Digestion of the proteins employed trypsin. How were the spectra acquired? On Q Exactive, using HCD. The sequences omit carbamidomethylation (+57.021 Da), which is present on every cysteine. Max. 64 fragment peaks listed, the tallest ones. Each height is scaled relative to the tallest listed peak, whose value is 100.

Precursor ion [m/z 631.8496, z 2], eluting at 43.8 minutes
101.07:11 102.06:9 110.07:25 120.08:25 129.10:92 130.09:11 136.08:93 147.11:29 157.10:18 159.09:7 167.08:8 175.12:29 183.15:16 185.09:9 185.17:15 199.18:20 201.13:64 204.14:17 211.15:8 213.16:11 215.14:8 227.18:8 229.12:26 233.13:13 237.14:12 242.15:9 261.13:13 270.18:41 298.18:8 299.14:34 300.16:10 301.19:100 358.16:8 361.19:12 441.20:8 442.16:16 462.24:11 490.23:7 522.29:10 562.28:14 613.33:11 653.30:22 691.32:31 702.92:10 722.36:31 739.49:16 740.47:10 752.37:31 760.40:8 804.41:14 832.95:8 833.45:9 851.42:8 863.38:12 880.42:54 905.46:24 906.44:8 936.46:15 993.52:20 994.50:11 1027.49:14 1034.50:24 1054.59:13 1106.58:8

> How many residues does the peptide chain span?
It has 11 residues.

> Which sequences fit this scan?
GVLIQVYEGER
Confidence: 0.99

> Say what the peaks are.
immonium Q (101.07), immonium E (102.06), a2 (129.10), immonium Y (136.08), b2 (157.10), y1 (175.12), b3 (270.18), y3 (361.19), y4 (490.23), y5 (653.30), y6 (752.37), y7 (880.42), y8 (993.52), y9 (1106.58)

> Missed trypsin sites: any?
It has none.

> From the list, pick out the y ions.
y1, y3, y4, y5, y6, y7, y8 and y9.

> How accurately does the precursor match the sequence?
Expected m/z 631.8406; deviation +14.2 ppm.